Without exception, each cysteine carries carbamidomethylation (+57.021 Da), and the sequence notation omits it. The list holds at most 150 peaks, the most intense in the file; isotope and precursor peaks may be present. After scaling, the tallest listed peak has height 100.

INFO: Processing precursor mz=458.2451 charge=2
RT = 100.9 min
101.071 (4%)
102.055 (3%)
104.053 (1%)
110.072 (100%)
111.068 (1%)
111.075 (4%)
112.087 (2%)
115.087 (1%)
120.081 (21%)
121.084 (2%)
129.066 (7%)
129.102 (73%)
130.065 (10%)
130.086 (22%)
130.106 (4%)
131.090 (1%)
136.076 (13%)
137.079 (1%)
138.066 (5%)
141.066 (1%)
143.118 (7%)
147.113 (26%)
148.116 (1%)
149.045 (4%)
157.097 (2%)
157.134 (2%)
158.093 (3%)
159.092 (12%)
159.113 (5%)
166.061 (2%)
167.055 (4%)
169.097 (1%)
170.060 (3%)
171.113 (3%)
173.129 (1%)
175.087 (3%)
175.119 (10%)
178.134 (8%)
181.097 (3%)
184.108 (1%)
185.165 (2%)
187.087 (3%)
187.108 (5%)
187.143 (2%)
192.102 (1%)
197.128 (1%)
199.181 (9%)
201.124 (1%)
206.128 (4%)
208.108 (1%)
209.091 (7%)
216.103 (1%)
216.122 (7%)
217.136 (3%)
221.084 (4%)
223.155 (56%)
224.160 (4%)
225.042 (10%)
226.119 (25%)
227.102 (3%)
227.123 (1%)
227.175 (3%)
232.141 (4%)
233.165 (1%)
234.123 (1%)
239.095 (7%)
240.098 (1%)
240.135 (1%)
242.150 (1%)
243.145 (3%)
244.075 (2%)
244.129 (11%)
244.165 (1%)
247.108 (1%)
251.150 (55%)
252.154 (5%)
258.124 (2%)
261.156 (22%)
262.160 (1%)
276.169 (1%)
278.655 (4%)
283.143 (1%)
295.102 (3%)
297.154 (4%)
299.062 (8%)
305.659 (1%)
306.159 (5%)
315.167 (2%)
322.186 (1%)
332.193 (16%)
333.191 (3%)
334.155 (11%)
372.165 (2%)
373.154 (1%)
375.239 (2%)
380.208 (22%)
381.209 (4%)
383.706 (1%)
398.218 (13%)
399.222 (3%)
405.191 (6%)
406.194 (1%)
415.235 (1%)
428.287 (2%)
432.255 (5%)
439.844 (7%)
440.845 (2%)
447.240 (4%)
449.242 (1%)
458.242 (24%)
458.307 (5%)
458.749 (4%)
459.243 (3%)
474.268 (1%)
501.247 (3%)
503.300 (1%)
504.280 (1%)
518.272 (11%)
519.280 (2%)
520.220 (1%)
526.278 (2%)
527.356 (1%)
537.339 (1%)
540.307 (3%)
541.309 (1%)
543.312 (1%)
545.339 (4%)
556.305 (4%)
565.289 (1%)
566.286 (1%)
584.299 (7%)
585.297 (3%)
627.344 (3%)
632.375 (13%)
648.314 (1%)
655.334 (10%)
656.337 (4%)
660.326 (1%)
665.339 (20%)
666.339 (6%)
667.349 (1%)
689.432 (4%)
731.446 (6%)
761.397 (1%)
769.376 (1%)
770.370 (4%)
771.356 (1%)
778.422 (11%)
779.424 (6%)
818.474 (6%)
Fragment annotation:
immonium H 110.07
immonium H 13C 111.08
immonium F 120.08
immonium F 13C 121.08
y1-H2O 129.10
y1-NH3 130.09
y1-H2O 13C 130.11
y1-NH3 13C 131.09
y1 147.11
y1 13C 148.12
immonium W 159.09
a2 223.16
a2 13C 224.16
y2-H2O 243.15
y2-NH3 244.13
b2 251.15
b2 13C 252.15
int. WA 258.12
y2 261.16
y2 13C 262.16
int. FW-CO 306.16
y3-NH3 315.17
y3 332.19
int. FW 334.16
int. WAN 372.17
b3-H2O 380.21
b3-H2O 13C 381.21
b3 398.22
b3 13C 399.22
int. FWA 405.19
int. FWA 13C 406.19
int. LFW 447.24
p-H2O++ 449.24
p++ 458.24
y4-NH3 501.25
y4 518.27
y4 13C 519.28
a4 556.31
b4 584.30
b4 13C 585.30
a5 627.34
y5-NH3 648.31
b5 655.33
b5 13C 656.34
y5 665.34
y5 13C 666.34
y5 13C2 667.35
y6-NH3 761.40
b6 769.38
y6 778.42
y6 13C 779.42
Sequence: HLFWANK (near certain)
Precursor error: -0.7 ppm | Intensity explained: 65% | Cleavages seen: 6 of 6 | Protein: Spermatogenesis-associated protein 32 (SPATA32, Q96LK8) | Residues: 156-162 | Measured neutral mass: 914.476 Da | Stretches of unproven order: none

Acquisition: The specimen is from Homo sapiens. The sample: material: ejaculated spermatozoa. Protease: trypsin. Fragmentation: HCD.